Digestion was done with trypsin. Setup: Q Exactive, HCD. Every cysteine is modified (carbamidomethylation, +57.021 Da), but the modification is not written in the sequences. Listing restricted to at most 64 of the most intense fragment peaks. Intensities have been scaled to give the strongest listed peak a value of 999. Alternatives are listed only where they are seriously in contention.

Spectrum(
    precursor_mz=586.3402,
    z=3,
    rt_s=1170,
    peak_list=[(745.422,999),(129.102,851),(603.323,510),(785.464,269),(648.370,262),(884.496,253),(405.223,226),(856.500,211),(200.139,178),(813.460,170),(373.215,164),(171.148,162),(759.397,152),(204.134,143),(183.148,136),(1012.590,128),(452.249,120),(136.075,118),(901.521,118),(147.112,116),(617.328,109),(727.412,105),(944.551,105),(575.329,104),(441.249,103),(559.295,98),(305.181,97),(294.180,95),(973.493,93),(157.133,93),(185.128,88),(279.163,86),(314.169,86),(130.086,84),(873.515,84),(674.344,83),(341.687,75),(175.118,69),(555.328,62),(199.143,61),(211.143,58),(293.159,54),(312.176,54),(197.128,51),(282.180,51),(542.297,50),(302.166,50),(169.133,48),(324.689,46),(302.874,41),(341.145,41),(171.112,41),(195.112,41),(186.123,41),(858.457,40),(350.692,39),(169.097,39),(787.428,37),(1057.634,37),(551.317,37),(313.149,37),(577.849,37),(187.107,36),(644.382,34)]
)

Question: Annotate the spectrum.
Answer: 147.112 [y1]; 204.134 [y2]; 305.181 [y3]; 452.249 [y4]; 551.317 [y5]; 648.370 [y6]; 324.689 [y6²⁺]; 745.422 [y7]; 373.215 [y7²⁺]; 873.515 [y8]; 944.551 [y9]; 1057.634 [y10]; 577.849 [y11²⁺]; 405.223 [b3]; 603.323 [b5]; 302.166 [b5²⁺]; 350.692 [b6²⁺]; 813.460 [b7]; 884.496 [b8]; 1012.590 [b9]; 555.328 [b10²⁺]; 129.102 [y1-H2O]; 130.086 [y1-NH3]; 186.123 [y2-H2O]; 187.107 [y2-NH3]; 727.412 [y7-H2O]; 293.159 [b5-H2O²⁺]; 341.687 [b6-H2O²⁺]; 644.382 [b12-H2O²⁺]; 575.329 [a5]; 785.464 [a7]; 856.500 [a8]; 157.133 [internal IA-CO]; 169.133 [internal PV-CO]; 183.148 [internal PI-CO]; 185.128 [internal IA]; 195.112 [internal PP]; 197.128 [internal PV]; 200.139 [internal AK]; 211.143 [internal PI]; 282.180 [internal PIA]; 294.180 [internal PPV]; 441.249 [internal PPVF]; 542.297 [internal PPVFT]

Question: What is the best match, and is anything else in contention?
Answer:
* RTFPTPIAKPPVFTGK (prob. 0.99)

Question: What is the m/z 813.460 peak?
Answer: The identity of the m/z 813.460 peak is b7: the first 7 residues (RTFPTPI), charge 1+.

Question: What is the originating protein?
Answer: Lipoamide acyltransferase component of branched-chain alpha-keto acid dehydrogenase complex, mitochondrial (Dbt, P53395), residues 235 to 250.

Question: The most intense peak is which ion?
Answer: m/z 745.422 is assigned as y7, that is, the last 7 residues (PPVFTGK), charge 1+.